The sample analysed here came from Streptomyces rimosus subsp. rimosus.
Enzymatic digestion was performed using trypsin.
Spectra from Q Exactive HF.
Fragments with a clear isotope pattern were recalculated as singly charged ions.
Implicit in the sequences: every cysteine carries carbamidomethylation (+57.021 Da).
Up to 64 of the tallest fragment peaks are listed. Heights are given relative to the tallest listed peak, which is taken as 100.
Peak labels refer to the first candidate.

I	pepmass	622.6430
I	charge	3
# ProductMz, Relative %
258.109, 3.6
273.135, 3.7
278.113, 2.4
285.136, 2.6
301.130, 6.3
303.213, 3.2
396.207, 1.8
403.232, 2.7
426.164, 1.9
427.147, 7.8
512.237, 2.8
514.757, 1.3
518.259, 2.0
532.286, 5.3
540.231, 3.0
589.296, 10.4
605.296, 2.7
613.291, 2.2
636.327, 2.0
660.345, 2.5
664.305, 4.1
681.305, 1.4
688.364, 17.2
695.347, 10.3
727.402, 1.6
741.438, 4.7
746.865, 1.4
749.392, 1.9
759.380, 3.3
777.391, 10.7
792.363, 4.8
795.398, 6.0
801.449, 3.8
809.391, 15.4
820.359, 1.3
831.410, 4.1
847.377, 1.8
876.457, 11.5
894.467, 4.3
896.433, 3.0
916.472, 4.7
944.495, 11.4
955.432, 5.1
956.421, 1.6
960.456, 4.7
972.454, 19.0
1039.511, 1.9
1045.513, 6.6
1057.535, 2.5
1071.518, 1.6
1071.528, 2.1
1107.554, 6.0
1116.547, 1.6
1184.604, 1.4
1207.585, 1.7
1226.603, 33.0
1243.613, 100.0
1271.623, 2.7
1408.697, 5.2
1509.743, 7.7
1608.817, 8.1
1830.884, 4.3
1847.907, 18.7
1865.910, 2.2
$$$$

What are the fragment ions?
972.454 -> y7, 809.391 -> y6, 876.457 -> b8-18, 777.391 -> b7-18, 695.347 -> y5, 1608.817 -> y13, 1509.743 -> y12, 795.398 -> b7, 532.286 -> y4, 1408.697 -> y11, 955.432 -> y7-17, 792.363 -> y6-17, 894.467 -> b8, 664.305 -> b6-18, 258.109 -> b2, 303.213 -> y2, 1271.623 -> y10, 1057.535 -> b9, 1865.910 -> p, 636.327 -> y10^2+, 1039.511 -> b9-18, 1071.518 -> y8, 1184.604 -> y9, 746.865 -> y12-17^2+

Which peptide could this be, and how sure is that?
  EQVTHSLVYNYNDRK (0.99)